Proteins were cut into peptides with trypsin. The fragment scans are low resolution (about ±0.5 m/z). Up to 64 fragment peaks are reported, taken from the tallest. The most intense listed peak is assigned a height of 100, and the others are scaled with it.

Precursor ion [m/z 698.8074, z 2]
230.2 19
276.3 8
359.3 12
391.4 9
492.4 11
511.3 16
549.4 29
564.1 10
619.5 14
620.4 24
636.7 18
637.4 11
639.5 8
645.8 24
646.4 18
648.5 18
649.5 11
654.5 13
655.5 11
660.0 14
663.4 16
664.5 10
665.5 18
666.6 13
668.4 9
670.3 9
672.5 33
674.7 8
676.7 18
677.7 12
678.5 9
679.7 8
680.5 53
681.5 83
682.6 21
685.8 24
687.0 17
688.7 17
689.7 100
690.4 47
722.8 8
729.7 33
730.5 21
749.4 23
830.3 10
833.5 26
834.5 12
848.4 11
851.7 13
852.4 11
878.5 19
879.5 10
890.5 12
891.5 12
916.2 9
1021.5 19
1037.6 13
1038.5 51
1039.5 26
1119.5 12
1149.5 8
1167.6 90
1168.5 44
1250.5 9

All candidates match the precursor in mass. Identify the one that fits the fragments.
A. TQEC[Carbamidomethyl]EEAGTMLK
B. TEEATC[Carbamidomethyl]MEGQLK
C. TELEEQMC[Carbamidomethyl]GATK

A, sequence TQEC[Carbamidomethyl]EEAGTMLK.

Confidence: 99%
Peaks accounted for:
mz,ion
230.2,b2
359.3,b3
391.4,y3
492.4,y4
549.4,y5
620.4,y6
648.5,y11 2+
689.7,prec-H2O 2+
749.4,y7
830.3,b7-H2O
848.4,b7
878.5,y8
879.5,y8 M+1
1021.5,y9-NH3
1038.5,y9
1039.5,y9 M+1
1119.5,b10-H2O
1149.5,y10-H2O
1167.6,y10
1168.5,y10 M+1
1250.5,b11